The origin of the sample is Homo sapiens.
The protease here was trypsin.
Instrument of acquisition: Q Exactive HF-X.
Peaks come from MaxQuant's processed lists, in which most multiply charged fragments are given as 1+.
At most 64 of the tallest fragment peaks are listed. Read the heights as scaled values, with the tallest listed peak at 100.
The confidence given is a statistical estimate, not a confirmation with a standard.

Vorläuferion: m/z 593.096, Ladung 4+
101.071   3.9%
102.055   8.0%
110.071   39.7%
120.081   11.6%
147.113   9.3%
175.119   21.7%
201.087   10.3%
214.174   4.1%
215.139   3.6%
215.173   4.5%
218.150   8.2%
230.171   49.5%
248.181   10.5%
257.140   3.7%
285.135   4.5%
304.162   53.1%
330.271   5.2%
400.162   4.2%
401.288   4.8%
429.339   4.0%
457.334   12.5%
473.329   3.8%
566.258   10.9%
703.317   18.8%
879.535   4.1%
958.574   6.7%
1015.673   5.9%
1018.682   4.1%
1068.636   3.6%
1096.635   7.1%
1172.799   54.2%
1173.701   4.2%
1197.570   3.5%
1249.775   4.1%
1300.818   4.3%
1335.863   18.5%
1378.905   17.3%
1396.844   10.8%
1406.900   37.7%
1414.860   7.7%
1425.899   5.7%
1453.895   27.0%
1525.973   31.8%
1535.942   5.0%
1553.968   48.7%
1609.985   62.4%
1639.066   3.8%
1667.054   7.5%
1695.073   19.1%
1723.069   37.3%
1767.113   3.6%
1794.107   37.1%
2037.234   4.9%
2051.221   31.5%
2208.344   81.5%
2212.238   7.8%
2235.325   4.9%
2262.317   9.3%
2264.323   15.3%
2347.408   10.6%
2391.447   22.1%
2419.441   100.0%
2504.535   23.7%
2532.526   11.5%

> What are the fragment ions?
y1 +R: 175.119
y2 +E: 304.162
y4 +FD: 566.258
y5 +H: 703.317
y9: 1197.570
b4: 1172.799
b5 +Y: 1335.863
b6 +A: 1406.900
b7 +F: 1553.968
b8 +I: 1667.054
a6: 1378.905
a7: 1525.973
a8: 1639.066
int HFD: 400.162
imm E: 102.055
imm H: 110.071
imm F: 120.081
cleaved tag: 230.171

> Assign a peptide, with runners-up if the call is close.
[TMT6plex]-K[TMT6plex]LK[TMT6plex]DYAFIHFDER
P(correct): 99%

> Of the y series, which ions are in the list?
y1, y2, y4, y5 and y9.

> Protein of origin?
Heterogeneous nuclear ribonucleoprotein Q (SYNCRIP, O60506), residues 369 to 381.

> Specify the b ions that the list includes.
b4, b5, b6, b7 and b8.